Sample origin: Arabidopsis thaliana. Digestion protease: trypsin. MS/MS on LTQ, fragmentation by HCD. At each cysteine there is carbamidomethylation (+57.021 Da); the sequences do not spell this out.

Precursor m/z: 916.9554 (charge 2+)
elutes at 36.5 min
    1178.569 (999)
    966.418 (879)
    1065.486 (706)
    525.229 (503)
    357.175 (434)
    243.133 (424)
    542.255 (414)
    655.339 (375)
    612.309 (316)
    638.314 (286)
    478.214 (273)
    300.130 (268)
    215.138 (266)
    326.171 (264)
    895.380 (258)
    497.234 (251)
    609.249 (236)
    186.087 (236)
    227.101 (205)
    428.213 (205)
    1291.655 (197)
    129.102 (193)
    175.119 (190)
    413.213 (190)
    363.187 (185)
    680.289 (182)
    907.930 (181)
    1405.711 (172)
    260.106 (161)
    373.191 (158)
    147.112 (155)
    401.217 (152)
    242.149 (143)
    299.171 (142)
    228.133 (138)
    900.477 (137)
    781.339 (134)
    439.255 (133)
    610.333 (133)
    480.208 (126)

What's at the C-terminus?
Lysine, i.e. K.

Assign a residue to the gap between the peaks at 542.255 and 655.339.
A residue mass of 113.084, that of leucine or isoleucine (L/I), matches the observed gap of 113.084.

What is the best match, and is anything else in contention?
IENANILVANTAMDTDK, 99%

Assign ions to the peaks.
129.102 y1-18, 147.112 y1, 186.087 int NA, 215.138 a2, 228.133 int NI, 243.133 b2, 299.171 int ANI, 300.130 int NAN, 357.175 b3, 363.187 y3, 413.213 int NANI, 428.213 b4, 478.214 y4, 525.229 b5-17, 542.255 b5, 609.249 y5, 638.314 b6-17, 655.339 b6, 680.289 y6, 781.339 y7, 895.380 y8, 966.418 y9, 1065.486 y10, 1178.569 y11, 1291.655 y12

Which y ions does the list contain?
y1, y3, y4, y5, y6, y7, y8, y9, y10, y11 and y12.